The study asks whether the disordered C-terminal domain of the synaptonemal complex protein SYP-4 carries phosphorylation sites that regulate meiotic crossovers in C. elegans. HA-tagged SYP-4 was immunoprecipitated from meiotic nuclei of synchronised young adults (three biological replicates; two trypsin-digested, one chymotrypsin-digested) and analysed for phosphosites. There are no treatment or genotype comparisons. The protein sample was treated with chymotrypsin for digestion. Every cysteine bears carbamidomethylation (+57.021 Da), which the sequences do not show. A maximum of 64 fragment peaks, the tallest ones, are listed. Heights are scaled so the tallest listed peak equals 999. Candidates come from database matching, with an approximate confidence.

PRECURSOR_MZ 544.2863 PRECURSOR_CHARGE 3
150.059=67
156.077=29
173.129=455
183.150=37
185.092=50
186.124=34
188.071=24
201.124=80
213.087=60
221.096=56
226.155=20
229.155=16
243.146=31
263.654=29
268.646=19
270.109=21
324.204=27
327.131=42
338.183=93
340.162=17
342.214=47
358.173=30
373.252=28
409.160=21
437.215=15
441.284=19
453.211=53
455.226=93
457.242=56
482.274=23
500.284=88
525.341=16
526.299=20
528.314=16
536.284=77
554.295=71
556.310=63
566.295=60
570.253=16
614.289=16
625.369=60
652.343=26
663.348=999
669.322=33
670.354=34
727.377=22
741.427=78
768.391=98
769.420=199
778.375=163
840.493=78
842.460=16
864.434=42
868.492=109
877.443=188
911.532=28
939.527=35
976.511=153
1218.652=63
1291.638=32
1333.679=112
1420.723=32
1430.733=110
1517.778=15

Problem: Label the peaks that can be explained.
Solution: 173.129: a2, 185.092: PD-CO internal, 186.124: GK internal, 201.124: b2, 213.087: PD internal, 243.146: GGK internal, 270.109: PDG internal, 327.131: PDGG internal, 338.183: y2, 342.214: GGKV internal, 358.173: DGGK internal, 453.211: y3, 455.226: PDGGK internal, 482.274: PIDR internal, 554.295: PDGGKV internal, 566.295: y4, 663.348: y5, 778.375: y6, 877.443: y7, 976.511: y8, 1218.652: y11, 1333.679: y12, 1430.733: y13

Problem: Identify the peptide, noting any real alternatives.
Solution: SIPDGGKVVDPIDRY - 0.99